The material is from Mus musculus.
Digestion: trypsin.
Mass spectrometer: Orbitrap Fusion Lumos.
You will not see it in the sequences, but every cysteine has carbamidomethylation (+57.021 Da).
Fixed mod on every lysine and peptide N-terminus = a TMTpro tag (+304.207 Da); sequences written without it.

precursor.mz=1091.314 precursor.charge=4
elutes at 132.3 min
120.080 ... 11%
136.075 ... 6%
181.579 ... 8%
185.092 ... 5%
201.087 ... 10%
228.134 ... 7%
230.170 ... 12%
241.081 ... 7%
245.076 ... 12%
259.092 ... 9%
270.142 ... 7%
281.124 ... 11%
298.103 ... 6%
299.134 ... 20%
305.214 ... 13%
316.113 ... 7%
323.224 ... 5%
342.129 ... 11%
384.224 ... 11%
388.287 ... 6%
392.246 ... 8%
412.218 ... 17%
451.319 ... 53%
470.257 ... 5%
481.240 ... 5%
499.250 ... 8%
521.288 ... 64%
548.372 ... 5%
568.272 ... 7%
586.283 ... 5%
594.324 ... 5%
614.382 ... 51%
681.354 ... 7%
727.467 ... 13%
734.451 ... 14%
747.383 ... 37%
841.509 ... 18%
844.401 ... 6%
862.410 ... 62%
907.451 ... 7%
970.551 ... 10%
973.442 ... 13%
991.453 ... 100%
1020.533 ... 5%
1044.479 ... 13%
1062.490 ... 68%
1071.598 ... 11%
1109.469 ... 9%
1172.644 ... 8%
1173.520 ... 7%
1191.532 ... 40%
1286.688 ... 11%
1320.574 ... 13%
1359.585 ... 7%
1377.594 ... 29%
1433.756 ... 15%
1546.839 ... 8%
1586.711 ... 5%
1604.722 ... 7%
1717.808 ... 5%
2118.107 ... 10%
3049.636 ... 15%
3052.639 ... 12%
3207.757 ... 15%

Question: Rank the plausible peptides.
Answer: SEPEDEAEEGLGGLPSNISSISSLLLFNTTENLYK - confident, 99%

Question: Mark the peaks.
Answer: 120.08 immonium F, 136.08 immonium Y, 185.09 internal PS, 201.09 internal EA, 228.13 internal NI, 241.08 internal EE-H2O, 245.08 internal ED, 259.09 internal EE, 281.12 internal PSN-H2O, 298.10 internal DEA-H2O, 299.13 internal PSN, 305.21 intact tag, 316.11 internal DEA, 342.13 internal PED, 392.25 b1, 412.22 internal LPSN, 451.32 y1, 499.25 internal PSNIS, 521.29 b2, 586.28 internal PSNISS, 614.38 y2, 727.47 y3, 747.38 b4, 841.51 y4, 844.40 b5-H2O, 862.41 b5, 970.55 y5, 973.44 b6-H2O, 991.45 b6, 1044.48 b7-H2O, 1062.49 b7, 1071.60 y6, 1172.64 y7, 1173.52 b8-H2O, 1191.53 b8, 1286.69 y8, 1320.57 b9, 1359.59 b10-H2O, 1377.59 b10, 1433.76 y9, 1546.84 y10, 1586.71 b13-H2O, 1604.72 b13, 1717.81 b14

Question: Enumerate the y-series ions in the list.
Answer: y1, y2, y3, y4, y5, y6, y7, y8, y9 and y10.

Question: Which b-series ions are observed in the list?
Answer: b1, b2, b4, b5, b6, b7, b8, b9, b10, b13 and b14.

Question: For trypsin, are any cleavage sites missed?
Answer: No missed cleavages.